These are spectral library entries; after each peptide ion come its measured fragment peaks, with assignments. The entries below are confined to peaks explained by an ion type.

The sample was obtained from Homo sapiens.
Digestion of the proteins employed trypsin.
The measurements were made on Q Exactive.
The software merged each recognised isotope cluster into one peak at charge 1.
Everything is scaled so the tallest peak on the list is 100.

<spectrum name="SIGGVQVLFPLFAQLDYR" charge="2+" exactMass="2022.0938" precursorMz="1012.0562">
<mz>173.13 175.12 201.12 214.12 228.13 285.15 297.16 315.17 327.20 338.18 342.18 386.24 396.22 414.23 524.28 542.29 623.35 641.36 736.43 754.45 765.39 912.46 1122.59 1269.66 1382.75 1481.81 1592.86 1609.86</mz>
<intensity>5 5 2 4 5 1 4 6 1 18 2 7 7 4 6 4 12 8 3 2 5 5 100 64 64 31 4 27</intensity>
<ion>"a2" "y1" "b2" "internal GGV" "internal VQ" "internal GVQ" "b4-H2O" "b4" "internal VQV" "y2" "internal GGVQ" "a5" "b5-H2O" "b5" "b6-H2O" "b6" "b7-H2O" "b7" "b8-H2O" "b8" "y6" "y7" "y9" "y10" "y11" "y12" "y13-NH3" "y13"</ion>
</spectrum>
Match confidence: almost certain